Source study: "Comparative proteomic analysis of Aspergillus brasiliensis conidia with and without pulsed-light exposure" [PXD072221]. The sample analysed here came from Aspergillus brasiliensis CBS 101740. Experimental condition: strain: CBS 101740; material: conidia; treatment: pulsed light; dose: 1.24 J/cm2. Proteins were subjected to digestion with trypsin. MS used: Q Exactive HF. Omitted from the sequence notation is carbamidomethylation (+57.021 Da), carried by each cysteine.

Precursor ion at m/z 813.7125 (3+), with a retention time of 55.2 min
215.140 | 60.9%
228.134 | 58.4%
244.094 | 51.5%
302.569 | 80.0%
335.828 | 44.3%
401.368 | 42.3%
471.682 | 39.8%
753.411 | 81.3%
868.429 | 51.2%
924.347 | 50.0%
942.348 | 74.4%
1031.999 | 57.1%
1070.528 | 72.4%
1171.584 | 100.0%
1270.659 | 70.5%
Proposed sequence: M[Oxidation]M[Oxidation]SSSESGLVQVTTTDGYTITAK, probability 0.90
PTMs: oxidation on M1 and oxidation on M2
Theoretical neutral mass: 2438.1193 Da
Mass error: -1.5 ppm
Matched intensity: 66%
Backbone bonds with an ion: 6 of 22
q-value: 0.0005
Taxon: Aspergillus brasiliensis
Stretches of unproven order: M1-L9, V10-Q11, G17-K23
Fragment annotation: 1171.584 = y11, 753.411 = y7, 942.348 = b9, 1070.528 = y10, 1270.659 = y12, 215.140 = internal TI, 228.134 = internal VQ, 868.429 = y8, 924.347 = b9-H2O